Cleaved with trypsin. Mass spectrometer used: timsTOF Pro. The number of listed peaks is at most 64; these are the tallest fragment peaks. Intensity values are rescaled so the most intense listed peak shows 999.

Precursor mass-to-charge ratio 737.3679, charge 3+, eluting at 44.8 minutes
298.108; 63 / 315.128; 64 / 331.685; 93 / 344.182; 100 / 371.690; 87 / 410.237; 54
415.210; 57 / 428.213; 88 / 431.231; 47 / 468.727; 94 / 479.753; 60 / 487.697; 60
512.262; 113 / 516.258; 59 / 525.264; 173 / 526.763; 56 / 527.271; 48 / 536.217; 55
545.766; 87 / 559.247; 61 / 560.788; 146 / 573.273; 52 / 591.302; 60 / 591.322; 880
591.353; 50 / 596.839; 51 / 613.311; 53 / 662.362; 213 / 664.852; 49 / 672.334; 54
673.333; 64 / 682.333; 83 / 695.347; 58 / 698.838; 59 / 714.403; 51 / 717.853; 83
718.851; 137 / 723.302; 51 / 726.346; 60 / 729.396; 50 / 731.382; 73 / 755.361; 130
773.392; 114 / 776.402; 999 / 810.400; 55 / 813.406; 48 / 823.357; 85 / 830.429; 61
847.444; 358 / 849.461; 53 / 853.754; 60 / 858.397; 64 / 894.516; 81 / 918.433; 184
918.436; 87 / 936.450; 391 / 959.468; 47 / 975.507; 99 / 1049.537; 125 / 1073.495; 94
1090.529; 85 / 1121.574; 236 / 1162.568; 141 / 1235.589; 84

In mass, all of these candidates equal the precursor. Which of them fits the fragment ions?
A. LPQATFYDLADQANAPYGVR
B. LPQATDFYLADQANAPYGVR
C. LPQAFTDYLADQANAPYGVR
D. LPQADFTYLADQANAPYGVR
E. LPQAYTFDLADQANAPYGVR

Candidate D.

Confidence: 98%
Ion assignments: 776.402 (y7); 591.322 (y5); 936.450 (b8); 847.444 (y8); 662.362 (y6); 525.264 (b5); 755.361 (b7-H2O); 1049.537 (b9); 773.392 (b7); 975.507 (y9); 1073.495 (y10-NH3); 331.685 (y6++); 428.213 (int LADQ); 918.436 (b8-H2O); 545.766 (y10++); 1090.529 (y10); 1235.589 (b11); 315.128 (int QAD); 559.247 (int PQADF); 830.429 (y8-NH3); 672.334 (b6); 410.237 (b4)